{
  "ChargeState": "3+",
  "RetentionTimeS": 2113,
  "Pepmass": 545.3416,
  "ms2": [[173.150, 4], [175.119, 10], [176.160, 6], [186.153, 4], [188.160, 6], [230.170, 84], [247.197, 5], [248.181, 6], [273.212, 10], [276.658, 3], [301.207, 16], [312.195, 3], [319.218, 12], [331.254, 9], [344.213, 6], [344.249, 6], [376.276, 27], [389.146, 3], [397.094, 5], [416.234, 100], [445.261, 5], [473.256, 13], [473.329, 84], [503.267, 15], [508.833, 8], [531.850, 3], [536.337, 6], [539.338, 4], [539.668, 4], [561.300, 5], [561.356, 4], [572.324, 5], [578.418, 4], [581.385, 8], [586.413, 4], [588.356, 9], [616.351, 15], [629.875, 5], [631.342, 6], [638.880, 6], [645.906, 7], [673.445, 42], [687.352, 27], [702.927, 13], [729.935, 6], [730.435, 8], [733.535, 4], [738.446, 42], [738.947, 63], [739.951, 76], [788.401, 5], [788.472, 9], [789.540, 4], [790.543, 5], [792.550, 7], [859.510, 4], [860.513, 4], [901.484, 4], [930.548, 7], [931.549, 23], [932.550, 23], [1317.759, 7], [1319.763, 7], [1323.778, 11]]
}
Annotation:
m/z 376.276: y1
m/z 733.535: y2
m/z 531.850: y5²⁺
m/z 581.385: y6²⁺
m/z 645.906: y7²⁺
m/z 344.213: b1
m/z 473.256: b2
m/z 572.324: b3
m/z 687.352: b4
m/z 788.401: b5
m/z 901.484: b6
m/z 629.875: b7²⁺
m/z 445.261: a2
m/z 539.338: prec-H2O³⁺
m/z 539.668: prec-NH3³⁺
m/z 230.170: cleaved tag
Sequences that fit:
1. [TMT6plex]-NEVDTIK[TMT6plex]K[TMT6plex] (prob. 0.90)
Modified residues: a TMT 6/10/11-plex tag on the N-terminus, a TMT 6/10/11-plex tag on K7 and a TMT 6/10/11-plex tag on K8; Formula: C64[13C]12H131N14[15N]3O21; Calculated monoisotopic mass: 1633.0019 Da; Explained intensity: 22%; Bond coverage: 7 of 7; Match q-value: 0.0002; Residues the ladder does not order: none

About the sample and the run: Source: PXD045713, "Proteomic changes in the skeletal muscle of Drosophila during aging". In terms of species, the sample is from Drosophila melanogaster. Recorded for this sample: run type: fraction series; strain: w1118; material: thorax (skeletal muscle), male; mixed conditions: age 1 week and 8 weeks; fraction: 14. Proteins were digested with trypsin. Spectra were acquired by HCD fragmentation; the instrument was Orbitrap Fusion.